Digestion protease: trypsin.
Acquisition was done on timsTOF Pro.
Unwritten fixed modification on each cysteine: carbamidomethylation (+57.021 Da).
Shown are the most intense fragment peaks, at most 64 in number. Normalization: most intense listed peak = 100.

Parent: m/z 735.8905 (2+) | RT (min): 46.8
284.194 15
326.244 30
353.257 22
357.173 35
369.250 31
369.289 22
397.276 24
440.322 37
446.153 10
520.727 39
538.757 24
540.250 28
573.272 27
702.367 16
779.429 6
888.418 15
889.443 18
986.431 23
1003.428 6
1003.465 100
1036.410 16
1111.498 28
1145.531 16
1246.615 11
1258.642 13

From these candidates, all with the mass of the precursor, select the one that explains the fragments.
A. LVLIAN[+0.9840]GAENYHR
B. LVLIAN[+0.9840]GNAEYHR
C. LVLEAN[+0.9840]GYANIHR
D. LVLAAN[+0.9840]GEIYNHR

Option D.

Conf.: 98%
Fragment ions: 702.367 y5, 888.418 y7, 1003.465 y8, 1145.531 y10, 573.272 y10²⁺, 1258.642 y11, 326.244 b3, 397.276 b4, 986.431 y8-NH3